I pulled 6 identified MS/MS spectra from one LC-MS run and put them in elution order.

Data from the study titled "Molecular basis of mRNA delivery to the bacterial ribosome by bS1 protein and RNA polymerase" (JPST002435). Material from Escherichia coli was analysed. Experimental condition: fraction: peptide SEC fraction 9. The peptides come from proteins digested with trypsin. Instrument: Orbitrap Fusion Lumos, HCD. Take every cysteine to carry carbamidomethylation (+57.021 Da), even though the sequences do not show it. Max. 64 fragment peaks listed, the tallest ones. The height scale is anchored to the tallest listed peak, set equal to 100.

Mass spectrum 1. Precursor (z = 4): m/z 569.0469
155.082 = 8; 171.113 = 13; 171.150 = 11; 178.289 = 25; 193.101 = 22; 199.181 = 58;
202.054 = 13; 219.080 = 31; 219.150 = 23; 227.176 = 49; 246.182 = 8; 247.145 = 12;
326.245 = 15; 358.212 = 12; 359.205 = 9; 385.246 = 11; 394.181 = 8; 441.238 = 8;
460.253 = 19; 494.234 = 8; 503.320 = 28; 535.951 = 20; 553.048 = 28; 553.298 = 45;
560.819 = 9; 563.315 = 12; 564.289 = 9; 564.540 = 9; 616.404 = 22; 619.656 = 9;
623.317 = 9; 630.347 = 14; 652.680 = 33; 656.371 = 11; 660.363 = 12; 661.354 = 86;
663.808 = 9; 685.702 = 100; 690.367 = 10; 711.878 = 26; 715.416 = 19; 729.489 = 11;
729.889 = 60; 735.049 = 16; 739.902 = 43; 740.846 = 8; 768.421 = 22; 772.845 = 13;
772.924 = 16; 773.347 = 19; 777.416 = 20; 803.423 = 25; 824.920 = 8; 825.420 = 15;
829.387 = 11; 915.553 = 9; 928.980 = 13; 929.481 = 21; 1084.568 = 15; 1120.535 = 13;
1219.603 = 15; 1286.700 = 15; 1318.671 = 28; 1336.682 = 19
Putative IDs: {"AM(ox)VVDQFREHEGEIITGVVK": 0.90}
Order taken from the database: A1-M2, D5-E11, G12-E13, T16-V18, V19-K20
What each peak is:
mz,ion
155.082,b2-64
219.080,b2
246.182,y2
385.246,y4-17
503.320,y5
553.048,parent-64(4+)
553.298,parent-64(4+)+i
564.540,parent-18(4+)
616.404,y6
619.656,y16(3+)
652.680,y17(3+)
685.702,y18(3+)
729.489,y7
772.845,b13(2+)
773.347,b13(2+)+i
829.387,b14(2+)
915.553,y9
928.980,y16(2+)
929.481,y16(2+)+i

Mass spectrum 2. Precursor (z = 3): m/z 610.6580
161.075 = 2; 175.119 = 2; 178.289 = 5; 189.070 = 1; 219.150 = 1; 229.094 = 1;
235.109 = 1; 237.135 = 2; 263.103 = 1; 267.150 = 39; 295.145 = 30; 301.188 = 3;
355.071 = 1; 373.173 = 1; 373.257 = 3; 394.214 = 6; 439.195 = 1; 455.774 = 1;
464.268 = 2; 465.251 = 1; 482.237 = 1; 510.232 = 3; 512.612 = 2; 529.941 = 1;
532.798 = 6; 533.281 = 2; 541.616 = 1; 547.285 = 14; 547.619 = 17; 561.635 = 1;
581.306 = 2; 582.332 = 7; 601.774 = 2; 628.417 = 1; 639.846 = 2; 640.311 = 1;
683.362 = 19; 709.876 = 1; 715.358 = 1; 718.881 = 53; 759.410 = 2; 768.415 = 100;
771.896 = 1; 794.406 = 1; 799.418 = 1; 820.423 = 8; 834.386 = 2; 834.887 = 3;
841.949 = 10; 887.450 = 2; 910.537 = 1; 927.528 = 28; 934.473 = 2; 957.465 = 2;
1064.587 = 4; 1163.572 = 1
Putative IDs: {"FFVASDVHPQTLDVVR": 0.99}
Order taken from the database: P9-T11, L12-D13
What each peak is:
mz,ion
175.119,y1
237.135,int. VH
267.150,a2
295.145,b2
301.188,y5(2+)
373.173,int. VASD
373.257,y3
394.214,b3
439.195,int. SDVH
464.268,y8(2+)
465.251,b4
512.612,y14(3+)
532.798,y9(2+)
561.635,y15(3+)
582.332,y10(2+)
639.846,y11(2+)
683.362,y12(2+)
709.876,y13-18(2+)
718.881,y13(2+)
759.410,y14-18(2+)
768.415,y14(2+)
841.949,y15(2+)
927.528,y8
1064.587,y9

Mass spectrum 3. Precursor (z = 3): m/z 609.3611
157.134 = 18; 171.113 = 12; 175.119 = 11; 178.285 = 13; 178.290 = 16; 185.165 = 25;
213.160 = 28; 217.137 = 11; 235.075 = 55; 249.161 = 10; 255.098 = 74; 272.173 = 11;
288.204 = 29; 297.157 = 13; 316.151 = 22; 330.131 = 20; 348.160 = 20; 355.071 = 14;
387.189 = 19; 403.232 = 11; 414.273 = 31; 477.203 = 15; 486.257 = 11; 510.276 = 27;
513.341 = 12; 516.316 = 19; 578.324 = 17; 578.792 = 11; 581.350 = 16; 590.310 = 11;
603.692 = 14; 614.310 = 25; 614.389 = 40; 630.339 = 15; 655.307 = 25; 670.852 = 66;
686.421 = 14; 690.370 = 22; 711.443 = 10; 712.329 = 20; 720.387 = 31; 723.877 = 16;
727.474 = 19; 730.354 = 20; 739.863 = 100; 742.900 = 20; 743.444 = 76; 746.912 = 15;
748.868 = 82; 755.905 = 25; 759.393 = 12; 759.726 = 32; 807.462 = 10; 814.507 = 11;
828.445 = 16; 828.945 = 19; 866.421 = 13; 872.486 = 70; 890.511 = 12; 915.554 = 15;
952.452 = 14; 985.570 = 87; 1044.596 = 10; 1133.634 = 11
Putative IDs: {"IVLATNVAETSLTVPGIK": 0.90}
Order taken from the database: I1-V2, L3-V7, P15-K18
What each peak is:
mz,ion
185.165,a2
213.160,b2
414.273,y4
513.341,y5
603.692,parent-17(3+)
614.389,y6
711.443,b7
727.474,y7
807.462,y16(2+)
814.507,y8
915.554,y9
1044.596,y10
Further peaks fit a co-eluting peptide: SDLAVIAAMNHIGVAMGR [z=3] - y1 175.119, b3 316.151, b4 387.189, b5 486.257, y6 590.310

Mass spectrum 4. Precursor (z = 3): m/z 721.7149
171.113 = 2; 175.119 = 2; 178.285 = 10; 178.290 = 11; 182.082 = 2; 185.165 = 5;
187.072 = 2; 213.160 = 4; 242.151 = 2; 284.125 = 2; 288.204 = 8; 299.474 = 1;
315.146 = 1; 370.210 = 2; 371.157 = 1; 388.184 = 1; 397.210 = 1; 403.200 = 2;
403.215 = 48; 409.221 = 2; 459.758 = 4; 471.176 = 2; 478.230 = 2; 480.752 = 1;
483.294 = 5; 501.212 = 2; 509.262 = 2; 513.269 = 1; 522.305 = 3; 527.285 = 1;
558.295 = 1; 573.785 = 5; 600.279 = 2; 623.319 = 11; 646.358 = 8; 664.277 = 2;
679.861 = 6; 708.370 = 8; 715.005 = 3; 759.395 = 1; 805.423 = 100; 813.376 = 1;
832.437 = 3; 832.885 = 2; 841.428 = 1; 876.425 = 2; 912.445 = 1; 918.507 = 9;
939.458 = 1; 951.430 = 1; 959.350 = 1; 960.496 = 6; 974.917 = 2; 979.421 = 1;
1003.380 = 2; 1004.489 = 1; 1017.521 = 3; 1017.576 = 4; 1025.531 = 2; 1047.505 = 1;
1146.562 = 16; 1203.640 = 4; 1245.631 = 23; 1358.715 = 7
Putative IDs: {"VAAQLYWQGEVIPGEISFR": 0.99}
Order taken from the database: V1-A2, G14-E15, S17-F18
What each peak is:
mz,ion
171.113,b2
175.119,y1
185.165,int. VI-28
187.072,int. GE
213.160,int. VI
242.151,b3
284.125,int. PGE
315.146,int. WQ
370.210,b4
397.210,int. IPGE
403.215,y7(2+)
409.221,y3
459.758,y8(2+)
483.294,b5
501.212,int. WQGE
522.305,y4
646.358,b6
708.370,y6
759.395,y13(2+)
805.423,y7
832.437,b7
918.507,y8
960.496,b8
1017.521,b9
1017.576,y9
1146.562,b10
1203.640,y11
1245.631,b11
1358.715,b12

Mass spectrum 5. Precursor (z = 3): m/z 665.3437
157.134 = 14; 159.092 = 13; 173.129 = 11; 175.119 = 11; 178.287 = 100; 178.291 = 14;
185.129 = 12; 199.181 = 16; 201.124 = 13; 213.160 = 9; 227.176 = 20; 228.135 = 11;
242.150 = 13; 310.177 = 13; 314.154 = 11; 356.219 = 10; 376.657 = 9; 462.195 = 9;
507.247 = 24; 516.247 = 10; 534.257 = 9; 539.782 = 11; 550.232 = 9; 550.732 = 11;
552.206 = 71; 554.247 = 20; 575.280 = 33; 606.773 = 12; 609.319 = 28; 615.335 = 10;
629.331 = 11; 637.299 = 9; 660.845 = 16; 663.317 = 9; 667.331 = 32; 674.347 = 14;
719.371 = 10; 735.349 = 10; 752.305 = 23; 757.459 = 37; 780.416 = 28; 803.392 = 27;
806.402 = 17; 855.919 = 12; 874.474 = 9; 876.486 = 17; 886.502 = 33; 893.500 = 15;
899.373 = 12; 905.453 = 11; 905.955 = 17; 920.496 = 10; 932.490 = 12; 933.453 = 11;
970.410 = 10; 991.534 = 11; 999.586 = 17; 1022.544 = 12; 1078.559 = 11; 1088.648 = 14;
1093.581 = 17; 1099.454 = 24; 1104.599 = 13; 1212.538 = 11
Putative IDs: {"VDVILHADQSLEVIDDGR": 0.90}
Order taken from the database: V1-S10, D15-G17
What each peak is:
mz,ion
175.119,y1
462.195,y4
539.782,b10(2+)
575.280,y5
660.845,b12(2+)
674.347,y6
803.392,y7
1078.559,b10

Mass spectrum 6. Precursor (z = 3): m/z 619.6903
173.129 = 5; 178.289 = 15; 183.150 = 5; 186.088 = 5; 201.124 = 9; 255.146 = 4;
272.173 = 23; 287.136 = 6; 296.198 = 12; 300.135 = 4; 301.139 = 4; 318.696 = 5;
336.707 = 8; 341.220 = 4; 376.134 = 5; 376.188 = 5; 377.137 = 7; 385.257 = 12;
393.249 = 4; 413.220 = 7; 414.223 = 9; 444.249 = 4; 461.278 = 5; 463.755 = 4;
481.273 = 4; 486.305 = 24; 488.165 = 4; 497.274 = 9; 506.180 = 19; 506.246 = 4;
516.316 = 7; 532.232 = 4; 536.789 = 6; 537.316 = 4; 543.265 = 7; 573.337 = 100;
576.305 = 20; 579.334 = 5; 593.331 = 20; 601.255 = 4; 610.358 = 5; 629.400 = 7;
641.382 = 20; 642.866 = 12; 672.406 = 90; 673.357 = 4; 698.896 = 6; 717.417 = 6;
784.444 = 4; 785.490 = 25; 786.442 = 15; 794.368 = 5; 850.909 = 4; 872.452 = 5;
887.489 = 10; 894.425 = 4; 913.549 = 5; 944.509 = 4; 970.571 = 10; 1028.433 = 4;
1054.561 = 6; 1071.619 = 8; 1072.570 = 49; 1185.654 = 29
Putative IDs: {"LSLFDPLTGQIVSTIPR": 0.99}
Order taken from the database: L1-S2, L3-F4, P16-R17
What each peak is:
mz,ion
173.129,a2
186.088,int. GQ
201.124,b2
255.146,y2-17
272.173,y2
287.136,int. TGQ
296.198,b3-18
336.707,y6(2+)
341.220,int. QIV
376.188,int. LFD
385.257,y3
393.249,y7(2+)
461.278,b4
486.305,y4
497.274,int. PLTGQ
573.337,y5
576.305,b5
610.358,int. PLTGQI
641.382,y12(2+)
672.406,y6
673.357,b6
698.896,y13(2+)
785.490,y7
786.442,b7
887.489,b8
913.549,y8
944.509,b9
970.571,y9
1054.561,b10-18
1071.619,y10
1072.570,b10
1185.654,b11